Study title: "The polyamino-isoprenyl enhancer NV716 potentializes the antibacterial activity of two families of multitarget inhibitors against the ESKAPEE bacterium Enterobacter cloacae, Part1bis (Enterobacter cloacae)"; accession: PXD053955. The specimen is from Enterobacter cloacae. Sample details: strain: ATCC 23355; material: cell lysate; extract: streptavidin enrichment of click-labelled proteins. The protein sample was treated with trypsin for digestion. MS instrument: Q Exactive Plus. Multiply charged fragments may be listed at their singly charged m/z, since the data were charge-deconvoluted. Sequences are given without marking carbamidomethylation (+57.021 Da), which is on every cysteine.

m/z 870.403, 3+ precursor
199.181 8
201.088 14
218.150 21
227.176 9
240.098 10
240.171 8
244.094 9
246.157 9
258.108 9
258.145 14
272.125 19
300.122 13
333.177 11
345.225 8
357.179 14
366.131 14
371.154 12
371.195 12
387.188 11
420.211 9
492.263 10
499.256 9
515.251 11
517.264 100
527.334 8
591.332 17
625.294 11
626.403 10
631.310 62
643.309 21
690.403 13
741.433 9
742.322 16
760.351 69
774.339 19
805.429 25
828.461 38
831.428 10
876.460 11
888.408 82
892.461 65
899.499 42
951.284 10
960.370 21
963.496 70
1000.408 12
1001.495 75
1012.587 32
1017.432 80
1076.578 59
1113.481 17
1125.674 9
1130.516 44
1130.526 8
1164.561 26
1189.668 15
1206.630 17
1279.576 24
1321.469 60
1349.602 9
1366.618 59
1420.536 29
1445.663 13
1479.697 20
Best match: SAVEQQMNELLSDYLQENPSDAK (confidence 99%)
Molecular formula: C109H173N29O43S
Bonds covered: 18 of 22
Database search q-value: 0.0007
Protein match: DNA gyrase subunit B (gyrB, A0A4Q2E7T0)
Position in protein: 347-369
Protein's organism: Enterobacter cloacae
Precursor neutral mass: 2608.187 Da
Matched peaks: {"199.181": "LL-CO internal", "218.150": "y2", "227.176": "LL internal", "240.098": "EQ-H2O internal", "244.094": "NE internal", "258.108": "EQ internal", "258.145": "b3", "300.122": "PSD internal", "333.177": "y3", "357.179": "VEQ internal", "366.131": "SDY internal", "371.195": "LQE internal", "387.188": "b4", "420.211": "y4", "499.256": "y5-H2O", "515.251": "b5", "517.264": "y5", "625.294": "b6-H2O", "631.310": "y6", "643.309": "b6", "760.351": "y7", "774.339": "b7", "888.408": "y8", "1000.408": "b9-NH3", "1001.495": "y9", "1017.432": "b9", "1113.481": "b10-NH3", "1130.516": "b10", "1164.561": "y10", "1279.576": "y11", "1349.602": "y12-NH3", "1366.618": "y12", "1445.663": "b13", "1479.697": "y13"}